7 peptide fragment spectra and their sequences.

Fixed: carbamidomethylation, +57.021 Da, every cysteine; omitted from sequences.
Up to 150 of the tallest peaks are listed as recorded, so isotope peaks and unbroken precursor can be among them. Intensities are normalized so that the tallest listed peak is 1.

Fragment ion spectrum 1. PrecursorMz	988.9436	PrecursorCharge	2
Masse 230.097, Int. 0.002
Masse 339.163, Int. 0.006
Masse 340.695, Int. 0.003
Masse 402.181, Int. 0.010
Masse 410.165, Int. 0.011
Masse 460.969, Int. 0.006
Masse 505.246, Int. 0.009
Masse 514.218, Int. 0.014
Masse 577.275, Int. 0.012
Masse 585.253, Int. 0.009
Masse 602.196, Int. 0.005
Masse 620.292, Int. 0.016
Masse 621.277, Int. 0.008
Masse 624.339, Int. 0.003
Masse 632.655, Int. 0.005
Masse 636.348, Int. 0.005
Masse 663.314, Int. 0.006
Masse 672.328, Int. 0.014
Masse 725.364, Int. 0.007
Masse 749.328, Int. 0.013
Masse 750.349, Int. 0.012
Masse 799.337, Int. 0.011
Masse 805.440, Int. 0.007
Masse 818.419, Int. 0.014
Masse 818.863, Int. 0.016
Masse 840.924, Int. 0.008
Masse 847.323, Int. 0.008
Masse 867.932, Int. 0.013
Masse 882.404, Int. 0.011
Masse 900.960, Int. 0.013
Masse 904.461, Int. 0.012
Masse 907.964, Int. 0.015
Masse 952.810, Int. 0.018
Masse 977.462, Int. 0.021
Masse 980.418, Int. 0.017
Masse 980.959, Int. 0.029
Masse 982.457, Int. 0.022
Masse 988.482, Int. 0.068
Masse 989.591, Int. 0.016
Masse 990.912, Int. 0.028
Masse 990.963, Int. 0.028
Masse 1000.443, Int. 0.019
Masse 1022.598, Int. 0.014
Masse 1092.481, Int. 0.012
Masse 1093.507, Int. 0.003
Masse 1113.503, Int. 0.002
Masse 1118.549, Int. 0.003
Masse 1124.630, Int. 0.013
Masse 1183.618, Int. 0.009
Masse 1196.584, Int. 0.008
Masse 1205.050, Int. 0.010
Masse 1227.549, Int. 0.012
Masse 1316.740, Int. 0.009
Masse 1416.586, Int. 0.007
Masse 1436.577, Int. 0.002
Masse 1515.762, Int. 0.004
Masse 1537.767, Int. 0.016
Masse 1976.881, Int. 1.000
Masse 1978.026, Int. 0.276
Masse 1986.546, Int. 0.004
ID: AGPDLASCLDIDECRER
Conf.: 90%
Could also be: none found
Formula: C78H129N25O31S2 | Neutral mass: 1975.873 Da | Residues whose order the peaks leave open: A1-D4, L5-L9, C14-R17
Fragment ions: 1976.881 prec, 977.462 y7, 1000.443 b10, 980.418 prec-NH3^2, 620.292 y4, 818.863 y13^2, 749.328 y5, 1092.481 y8, 847.323 y6-NH3, 1113.503 b11

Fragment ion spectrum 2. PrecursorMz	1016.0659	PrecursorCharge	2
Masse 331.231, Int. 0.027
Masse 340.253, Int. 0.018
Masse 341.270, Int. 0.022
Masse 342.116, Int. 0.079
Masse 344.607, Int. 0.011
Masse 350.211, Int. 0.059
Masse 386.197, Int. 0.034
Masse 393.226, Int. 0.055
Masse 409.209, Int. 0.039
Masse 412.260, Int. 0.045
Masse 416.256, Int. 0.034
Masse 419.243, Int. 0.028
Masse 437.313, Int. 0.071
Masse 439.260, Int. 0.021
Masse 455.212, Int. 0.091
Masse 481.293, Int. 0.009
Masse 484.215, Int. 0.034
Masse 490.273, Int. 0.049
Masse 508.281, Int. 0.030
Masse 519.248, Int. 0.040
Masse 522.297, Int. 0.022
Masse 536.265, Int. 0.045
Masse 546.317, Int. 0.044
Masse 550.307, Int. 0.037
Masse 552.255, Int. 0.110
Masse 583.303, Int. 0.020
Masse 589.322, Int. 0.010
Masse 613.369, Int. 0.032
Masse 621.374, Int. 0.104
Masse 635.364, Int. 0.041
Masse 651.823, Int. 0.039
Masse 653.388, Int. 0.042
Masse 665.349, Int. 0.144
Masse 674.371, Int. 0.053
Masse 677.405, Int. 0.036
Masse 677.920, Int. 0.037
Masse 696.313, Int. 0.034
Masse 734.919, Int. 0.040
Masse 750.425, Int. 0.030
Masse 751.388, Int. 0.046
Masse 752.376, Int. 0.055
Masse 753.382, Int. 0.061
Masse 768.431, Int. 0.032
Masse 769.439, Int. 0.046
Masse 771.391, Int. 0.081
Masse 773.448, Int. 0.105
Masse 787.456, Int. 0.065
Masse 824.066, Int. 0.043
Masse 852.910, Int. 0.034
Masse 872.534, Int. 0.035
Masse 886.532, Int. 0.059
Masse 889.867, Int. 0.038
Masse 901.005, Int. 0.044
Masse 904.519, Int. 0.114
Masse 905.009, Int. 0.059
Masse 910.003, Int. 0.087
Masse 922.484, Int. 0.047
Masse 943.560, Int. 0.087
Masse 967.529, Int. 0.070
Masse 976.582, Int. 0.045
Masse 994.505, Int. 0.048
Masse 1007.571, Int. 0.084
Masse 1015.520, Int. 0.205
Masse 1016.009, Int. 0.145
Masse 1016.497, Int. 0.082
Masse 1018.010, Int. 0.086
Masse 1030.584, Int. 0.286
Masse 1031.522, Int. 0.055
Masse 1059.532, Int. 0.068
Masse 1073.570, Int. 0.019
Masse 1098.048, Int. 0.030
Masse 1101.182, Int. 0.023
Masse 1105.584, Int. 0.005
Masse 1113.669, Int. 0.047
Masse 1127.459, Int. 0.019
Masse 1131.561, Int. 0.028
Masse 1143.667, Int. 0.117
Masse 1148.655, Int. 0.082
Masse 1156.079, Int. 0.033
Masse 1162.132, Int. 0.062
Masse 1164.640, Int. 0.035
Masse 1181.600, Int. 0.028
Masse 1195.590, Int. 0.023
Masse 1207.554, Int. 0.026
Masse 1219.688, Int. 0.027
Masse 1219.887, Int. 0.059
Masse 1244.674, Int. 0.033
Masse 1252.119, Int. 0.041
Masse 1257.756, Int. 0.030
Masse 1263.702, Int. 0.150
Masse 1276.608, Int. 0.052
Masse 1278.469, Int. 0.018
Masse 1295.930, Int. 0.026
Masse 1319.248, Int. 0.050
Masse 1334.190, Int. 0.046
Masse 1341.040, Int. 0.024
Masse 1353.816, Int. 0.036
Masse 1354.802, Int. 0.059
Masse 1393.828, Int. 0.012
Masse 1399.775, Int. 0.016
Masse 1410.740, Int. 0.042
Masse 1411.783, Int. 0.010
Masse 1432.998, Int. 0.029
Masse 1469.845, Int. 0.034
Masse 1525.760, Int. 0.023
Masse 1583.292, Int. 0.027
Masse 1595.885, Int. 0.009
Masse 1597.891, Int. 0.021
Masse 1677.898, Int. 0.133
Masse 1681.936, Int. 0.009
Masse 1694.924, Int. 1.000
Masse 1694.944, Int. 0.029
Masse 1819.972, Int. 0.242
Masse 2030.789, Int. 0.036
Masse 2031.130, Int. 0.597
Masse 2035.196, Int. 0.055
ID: VLHSALFTFDLIESVLAR
Conf.: 90%
Could also be: none found
Formula: C95H151N23O26 | Neutral mass: 2030.117 Da | Residues whose order the peaks leave open: V1-L2, S4-A5, T8-D10, E13-R18
Fragment ions: 1263.702 y11, 621.374 b6, 910.003 y16^2, 1007.571 prec-NH3^2, 787.456 y7, 350.211 b3, 674.371 y6, 490.273 b5-H2O, 769.439 y7-H2O, 1410.740 y12, 1244.674 b11, 768.431 b7, 750.425 b7-H2O, 508.281 b5, 419.243 b4-H2O, 1131.561 b10

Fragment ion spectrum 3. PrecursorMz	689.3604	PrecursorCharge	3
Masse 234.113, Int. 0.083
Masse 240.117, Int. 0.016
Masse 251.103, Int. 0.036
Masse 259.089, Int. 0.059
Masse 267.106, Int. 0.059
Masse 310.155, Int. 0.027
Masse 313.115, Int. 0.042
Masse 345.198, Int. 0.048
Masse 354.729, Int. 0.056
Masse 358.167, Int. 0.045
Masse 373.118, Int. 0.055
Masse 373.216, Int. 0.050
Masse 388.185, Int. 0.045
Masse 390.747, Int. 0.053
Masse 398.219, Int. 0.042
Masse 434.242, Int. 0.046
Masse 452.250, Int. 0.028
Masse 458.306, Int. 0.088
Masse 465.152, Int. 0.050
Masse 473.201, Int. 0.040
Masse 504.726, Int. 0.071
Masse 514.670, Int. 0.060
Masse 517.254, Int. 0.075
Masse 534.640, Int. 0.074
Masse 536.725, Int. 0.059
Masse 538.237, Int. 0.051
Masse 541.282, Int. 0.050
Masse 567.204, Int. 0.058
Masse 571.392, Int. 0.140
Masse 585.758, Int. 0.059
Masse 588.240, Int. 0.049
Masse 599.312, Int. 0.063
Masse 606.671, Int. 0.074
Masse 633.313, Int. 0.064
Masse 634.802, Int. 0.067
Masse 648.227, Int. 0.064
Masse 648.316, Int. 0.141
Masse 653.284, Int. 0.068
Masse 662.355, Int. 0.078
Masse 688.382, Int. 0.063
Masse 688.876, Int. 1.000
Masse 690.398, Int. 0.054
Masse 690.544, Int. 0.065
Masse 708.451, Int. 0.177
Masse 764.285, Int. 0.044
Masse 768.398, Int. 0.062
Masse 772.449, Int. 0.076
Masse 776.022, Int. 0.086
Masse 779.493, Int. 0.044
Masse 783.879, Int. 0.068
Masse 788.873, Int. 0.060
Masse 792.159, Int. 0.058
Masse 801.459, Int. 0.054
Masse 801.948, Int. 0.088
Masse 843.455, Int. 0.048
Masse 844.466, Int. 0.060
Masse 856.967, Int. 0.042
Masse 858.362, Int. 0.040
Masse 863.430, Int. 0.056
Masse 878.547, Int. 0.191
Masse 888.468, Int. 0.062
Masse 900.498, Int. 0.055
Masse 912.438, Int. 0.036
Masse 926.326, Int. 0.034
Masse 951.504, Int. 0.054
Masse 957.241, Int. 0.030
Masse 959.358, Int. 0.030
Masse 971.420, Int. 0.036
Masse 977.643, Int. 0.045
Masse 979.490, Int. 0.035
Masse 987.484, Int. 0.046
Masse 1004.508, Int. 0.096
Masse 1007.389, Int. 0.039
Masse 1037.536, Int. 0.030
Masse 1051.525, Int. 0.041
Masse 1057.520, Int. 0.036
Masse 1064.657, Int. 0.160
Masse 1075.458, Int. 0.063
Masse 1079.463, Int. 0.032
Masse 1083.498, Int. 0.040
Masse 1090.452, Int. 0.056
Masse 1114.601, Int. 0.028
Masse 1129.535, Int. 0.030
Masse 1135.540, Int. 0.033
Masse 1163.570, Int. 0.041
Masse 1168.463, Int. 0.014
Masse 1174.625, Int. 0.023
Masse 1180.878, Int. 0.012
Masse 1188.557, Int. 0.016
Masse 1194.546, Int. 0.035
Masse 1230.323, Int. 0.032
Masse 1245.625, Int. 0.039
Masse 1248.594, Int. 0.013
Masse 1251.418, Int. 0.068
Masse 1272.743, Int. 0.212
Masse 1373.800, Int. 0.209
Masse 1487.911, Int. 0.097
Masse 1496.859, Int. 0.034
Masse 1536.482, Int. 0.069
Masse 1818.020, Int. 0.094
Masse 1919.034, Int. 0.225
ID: M[Oxidation]TSEDITHASVVAHLGLLR
Conf.: 99%
Could also be: none found
Formula: C88H148N26O29S | Neutral mass: 2065.059 Da | Residues whose order the peaks leave open: S3-E4, D5-I6, H8-A9, S10-V12, G16-R19
Fragment ions: 1919.034 y18, 1272.743 y12, 1373.800 y13, 708.451 y6, 1064.657 y10, 571.392 y5, 458.306 y4, 606.671 y17^3, 585.758 b11-H2O^2, 354.729 y6^2, 900.498 y17-H2O^2, 801.459 y15^2, 951.504 y18-NH3^2, 779.493 y7, 856.967 y16-H2O^2

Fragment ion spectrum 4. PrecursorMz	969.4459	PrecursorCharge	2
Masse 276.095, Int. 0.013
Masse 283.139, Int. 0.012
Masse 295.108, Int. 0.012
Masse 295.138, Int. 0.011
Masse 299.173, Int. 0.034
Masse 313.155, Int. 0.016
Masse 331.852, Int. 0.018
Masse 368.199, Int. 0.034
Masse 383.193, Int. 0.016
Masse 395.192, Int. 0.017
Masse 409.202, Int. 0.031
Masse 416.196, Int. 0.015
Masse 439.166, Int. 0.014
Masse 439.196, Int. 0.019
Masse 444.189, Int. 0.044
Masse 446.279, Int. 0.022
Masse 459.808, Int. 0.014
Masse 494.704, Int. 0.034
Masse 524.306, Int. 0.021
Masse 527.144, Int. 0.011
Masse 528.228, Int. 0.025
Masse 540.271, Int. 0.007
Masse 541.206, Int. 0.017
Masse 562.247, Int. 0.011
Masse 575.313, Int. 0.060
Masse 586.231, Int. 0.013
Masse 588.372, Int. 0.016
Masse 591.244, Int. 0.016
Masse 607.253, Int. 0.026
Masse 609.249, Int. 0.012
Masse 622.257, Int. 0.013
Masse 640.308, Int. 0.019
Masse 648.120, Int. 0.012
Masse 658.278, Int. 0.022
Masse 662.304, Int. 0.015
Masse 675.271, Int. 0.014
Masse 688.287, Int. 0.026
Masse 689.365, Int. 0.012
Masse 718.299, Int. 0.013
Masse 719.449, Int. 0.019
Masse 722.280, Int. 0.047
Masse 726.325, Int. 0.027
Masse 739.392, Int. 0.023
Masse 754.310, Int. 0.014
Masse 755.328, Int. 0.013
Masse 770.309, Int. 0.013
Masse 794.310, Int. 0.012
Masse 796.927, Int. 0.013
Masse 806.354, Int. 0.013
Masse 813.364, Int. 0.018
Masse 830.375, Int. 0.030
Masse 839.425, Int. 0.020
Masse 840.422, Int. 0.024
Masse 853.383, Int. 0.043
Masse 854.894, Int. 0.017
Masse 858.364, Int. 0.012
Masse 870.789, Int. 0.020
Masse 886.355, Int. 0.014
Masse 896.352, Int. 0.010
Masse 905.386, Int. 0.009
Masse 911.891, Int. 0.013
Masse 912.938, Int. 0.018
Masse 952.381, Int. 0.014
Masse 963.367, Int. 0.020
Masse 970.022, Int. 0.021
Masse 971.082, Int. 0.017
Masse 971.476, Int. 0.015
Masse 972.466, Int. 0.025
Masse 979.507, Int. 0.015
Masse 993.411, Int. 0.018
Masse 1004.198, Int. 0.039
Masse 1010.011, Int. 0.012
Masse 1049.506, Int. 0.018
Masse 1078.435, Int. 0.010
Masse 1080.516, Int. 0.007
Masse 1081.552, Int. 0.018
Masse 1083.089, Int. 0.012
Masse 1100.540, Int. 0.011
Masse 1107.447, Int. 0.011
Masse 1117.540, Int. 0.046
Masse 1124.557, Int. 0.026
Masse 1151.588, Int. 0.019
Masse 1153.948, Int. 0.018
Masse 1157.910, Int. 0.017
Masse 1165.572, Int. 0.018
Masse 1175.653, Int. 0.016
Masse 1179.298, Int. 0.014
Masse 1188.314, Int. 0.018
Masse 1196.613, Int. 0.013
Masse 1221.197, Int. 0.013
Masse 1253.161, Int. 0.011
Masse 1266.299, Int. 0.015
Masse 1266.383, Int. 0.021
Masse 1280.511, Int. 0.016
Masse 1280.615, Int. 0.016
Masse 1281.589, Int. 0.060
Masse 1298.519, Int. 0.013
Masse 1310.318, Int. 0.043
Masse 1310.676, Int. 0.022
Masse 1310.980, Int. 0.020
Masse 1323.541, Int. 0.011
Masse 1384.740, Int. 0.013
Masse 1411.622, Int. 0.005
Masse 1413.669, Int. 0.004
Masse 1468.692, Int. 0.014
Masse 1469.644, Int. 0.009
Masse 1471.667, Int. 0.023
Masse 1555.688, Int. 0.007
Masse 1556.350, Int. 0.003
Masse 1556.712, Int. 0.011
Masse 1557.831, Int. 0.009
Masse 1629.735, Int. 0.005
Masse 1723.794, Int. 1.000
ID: DVPASGMYFMTYEWLK
Conf.: 99%
Could also be: none found
Formula: C91H128N18O25S2 | Neutral mass: 1936.877 Da | Residues whose order the peaks leave open: D1-V2, P3-A4, F9-M10, T11-Y12, W14-K16
Fragment ions: 1723.794 y14, 575.313 y4, 1117.540 y8, 444.189 int PASGM, 853.383 y14-H2O^2, 726.325 y11-NH3^2, 607.253 int PASGMY, 446.279 y3, 658.278 b7, 839.425 y6, 1280.615 y9, 383.193 b4, 439.166 int SGMY, 1468.692 y11, 1555.688 y12, 1411.622 y10

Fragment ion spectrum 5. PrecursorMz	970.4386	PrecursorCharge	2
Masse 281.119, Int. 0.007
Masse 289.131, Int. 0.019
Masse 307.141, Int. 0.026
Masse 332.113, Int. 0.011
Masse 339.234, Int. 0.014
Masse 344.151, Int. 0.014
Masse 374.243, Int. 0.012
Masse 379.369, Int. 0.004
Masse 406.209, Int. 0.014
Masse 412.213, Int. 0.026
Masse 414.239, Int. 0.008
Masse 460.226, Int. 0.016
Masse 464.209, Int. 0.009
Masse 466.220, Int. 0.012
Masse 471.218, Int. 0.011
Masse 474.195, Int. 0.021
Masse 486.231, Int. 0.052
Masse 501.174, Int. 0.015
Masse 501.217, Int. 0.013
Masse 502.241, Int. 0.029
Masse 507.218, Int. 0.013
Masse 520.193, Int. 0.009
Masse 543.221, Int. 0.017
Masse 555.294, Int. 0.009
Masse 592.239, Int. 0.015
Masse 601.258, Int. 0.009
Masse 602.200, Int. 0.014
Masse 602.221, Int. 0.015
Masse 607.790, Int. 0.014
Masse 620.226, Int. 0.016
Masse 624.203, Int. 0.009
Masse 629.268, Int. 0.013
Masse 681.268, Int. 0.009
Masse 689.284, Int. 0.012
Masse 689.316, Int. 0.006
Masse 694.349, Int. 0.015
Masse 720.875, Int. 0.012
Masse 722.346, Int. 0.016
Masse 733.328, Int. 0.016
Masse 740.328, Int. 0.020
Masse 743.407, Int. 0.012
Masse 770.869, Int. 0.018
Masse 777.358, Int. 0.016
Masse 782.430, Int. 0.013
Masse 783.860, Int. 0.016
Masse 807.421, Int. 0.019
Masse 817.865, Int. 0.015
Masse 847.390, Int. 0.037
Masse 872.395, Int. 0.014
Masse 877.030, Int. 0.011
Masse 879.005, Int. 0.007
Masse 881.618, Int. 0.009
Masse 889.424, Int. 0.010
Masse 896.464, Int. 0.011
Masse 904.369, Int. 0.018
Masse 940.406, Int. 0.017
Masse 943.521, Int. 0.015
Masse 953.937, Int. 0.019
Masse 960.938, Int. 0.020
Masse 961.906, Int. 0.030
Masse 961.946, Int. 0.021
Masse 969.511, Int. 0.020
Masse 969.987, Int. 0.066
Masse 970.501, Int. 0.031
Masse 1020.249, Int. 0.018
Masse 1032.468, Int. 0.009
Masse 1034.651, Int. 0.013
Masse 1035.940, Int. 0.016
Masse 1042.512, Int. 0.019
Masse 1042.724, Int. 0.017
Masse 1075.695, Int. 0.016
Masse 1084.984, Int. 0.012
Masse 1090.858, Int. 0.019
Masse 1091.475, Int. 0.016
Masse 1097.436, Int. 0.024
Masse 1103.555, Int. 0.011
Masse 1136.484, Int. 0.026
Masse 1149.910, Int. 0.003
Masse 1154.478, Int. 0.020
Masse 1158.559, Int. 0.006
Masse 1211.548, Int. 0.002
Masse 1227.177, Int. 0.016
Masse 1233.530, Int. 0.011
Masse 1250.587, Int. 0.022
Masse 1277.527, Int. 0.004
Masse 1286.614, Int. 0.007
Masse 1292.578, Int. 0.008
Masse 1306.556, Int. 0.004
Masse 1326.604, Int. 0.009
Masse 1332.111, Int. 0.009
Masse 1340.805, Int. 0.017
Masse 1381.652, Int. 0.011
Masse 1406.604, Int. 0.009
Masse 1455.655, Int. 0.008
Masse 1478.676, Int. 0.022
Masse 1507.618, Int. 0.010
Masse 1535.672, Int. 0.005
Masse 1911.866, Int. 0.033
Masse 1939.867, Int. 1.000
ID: RDVDECQLFQDQVCK
Conf.: 90%
Could also be: none found
Formula: C79H126N24O29S2 | Neutral mass: 1938.863 Da | Residues whose order the peaks leave open: R1-D4, E5-F9, Q10-D11, C14-K15
Fragment ions: 1939.867 prec, 486.231 b4, 961.906 prec-NH3^2, 307.141 y2, 289.131 y2-H2O, 777.358 y6, 406.209 y3, 1406.604 b11

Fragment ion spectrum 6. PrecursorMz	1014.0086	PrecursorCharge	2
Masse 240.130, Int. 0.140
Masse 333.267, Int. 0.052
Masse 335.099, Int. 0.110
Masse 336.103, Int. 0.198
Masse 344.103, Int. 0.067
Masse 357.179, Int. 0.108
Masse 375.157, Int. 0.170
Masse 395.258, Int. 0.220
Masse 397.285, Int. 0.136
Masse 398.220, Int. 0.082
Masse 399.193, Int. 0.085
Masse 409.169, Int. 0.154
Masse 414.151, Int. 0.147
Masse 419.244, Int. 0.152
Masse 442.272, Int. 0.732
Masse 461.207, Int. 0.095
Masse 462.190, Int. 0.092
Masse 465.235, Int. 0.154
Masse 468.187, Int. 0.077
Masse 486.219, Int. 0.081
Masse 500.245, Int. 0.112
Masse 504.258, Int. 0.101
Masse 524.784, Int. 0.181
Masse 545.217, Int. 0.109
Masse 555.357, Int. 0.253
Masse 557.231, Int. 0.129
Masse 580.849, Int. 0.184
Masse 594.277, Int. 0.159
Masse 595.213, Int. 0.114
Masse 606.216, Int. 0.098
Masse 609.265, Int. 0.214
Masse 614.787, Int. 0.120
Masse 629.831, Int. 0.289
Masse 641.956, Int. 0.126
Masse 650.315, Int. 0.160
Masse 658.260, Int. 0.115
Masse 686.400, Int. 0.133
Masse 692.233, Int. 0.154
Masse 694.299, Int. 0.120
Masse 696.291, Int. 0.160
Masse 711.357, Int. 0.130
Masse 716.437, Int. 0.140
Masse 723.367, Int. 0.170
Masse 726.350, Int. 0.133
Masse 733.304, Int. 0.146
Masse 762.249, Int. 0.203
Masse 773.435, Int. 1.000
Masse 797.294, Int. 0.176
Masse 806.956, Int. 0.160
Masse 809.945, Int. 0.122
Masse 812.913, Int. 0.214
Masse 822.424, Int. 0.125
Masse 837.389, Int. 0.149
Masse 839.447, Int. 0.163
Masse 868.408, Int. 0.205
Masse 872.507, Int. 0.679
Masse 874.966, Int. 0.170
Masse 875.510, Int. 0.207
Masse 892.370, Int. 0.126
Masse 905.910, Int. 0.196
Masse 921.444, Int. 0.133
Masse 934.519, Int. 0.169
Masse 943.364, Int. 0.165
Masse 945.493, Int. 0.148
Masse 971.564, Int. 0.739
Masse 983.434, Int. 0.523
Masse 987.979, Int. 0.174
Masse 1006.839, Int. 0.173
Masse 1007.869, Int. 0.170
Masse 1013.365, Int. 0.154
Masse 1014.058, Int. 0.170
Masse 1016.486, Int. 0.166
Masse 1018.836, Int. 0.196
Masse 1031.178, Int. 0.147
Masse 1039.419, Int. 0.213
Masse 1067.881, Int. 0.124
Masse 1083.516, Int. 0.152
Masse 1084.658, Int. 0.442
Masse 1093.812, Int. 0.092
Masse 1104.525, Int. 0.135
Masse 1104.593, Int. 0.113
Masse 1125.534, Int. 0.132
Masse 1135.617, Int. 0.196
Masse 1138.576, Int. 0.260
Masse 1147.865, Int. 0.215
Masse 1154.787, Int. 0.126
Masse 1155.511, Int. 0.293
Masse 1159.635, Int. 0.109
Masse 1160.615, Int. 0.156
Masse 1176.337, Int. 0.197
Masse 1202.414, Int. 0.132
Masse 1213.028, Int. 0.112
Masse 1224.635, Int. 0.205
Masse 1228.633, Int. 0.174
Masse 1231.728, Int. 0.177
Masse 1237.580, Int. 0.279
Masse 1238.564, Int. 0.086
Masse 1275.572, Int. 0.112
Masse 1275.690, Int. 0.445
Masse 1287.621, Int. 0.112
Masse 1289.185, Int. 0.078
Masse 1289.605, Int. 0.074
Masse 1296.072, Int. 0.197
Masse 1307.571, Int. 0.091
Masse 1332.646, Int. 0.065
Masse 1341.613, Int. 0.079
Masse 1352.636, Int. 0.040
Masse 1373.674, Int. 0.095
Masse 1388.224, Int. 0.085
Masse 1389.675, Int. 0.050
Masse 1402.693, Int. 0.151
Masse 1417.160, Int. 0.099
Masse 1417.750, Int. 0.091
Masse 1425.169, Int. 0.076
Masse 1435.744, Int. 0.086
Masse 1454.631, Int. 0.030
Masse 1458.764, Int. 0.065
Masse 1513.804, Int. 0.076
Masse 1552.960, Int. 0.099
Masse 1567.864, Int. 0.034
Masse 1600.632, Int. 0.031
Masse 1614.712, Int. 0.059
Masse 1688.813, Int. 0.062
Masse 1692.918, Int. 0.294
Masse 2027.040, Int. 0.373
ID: SCSPYNSFIVVSMLPAVR
Conf.: 99%
Could also be: none found
Formula: C90H143N23O26S2 | Neutral mass: 2026.003 Da | Residues whose order the peaks leave open: S1-S3, P4-Y5, N6-S7, P15-R18
Fragment ions: 773.435 y7, 971.564 y9, 442.272 y4, 872.507 y8, 1084.658 y10, 1692.918 y15, 1155.511 b10, 1237.580 b11-NH3, 555.357 y5, 609.265 int PYNSF, 1039.419 b9-NH3, 1231.728 y11, 943.364 b8, 692.233 b6-NH3, 414.151 b4-H2O, 686.400 y6, 595.213 b5, 335.099 b3, 1341.613 b12, 1454.631 b13-H2O

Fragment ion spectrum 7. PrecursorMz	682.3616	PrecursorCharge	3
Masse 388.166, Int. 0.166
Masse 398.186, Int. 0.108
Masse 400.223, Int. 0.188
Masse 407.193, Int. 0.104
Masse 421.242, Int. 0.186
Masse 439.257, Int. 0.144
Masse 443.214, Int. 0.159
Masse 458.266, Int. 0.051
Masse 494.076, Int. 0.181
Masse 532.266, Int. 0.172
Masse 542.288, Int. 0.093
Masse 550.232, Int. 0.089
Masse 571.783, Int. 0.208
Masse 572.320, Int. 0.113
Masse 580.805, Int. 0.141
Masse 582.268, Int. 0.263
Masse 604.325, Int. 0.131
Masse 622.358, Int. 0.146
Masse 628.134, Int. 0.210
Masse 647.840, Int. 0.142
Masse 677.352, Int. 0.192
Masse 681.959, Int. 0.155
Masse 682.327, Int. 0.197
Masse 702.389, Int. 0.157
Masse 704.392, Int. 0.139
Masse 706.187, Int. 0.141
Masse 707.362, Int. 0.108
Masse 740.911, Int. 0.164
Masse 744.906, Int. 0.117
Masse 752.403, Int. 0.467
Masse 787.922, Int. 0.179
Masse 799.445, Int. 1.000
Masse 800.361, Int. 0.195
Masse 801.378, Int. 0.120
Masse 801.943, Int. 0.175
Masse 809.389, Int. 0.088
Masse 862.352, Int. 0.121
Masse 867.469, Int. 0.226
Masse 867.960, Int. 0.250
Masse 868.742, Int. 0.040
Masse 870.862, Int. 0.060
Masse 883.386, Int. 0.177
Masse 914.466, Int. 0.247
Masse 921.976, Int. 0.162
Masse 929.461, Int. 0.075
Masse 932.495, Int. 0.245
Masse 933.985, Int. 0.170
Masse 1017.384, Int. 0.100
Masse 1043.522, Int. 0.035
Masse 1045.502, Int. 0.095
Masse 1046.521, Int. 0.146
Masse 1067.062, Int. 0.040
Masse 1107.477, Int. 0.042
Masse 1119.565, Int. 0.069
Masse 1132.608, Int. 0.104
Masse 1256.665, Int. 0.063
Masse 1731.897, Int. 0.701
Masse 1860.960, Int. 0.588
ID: ALEEVPIHIEDPPFPSVR
Conf.: 99%
Could also be: none found
Formula: C94H145N23O28 | Neutral mass: 2044.063 Da | Residues whose order the peaks leave open: A1-L2, P6-I9, P13-F14, P15-R18
Fragment ions: 799.445 y7, 1731.897 y15, 1860.960 y16, 752.403 y13^2, 914.466 y8, 400.223 y7^2, 801.943 y14^2, 921.976 y16-H2O^2, 443.214 b4, 702.389 y6, 439.257 int EVPI, 542.288 b5, 458.266 y4, 1043.522 y9

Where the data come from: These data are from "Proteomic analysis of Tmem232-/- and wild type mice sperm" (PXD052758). The origin of the sample is Mus musculus. The study asks how loss of the transmembrane protein TMEM232 causes immotile, malformed sperm and male infertility in mice. Sperm from caudal epididymides of three Tmem232 knockout and three wild-type adult mice were compared by TMT-labelled quantitative proteomics. enzyme=trypsin. The peptides were measured on timsTOF Pro. Fragment peaks have been charge-reduced to 1+ wherever their charge could be determined.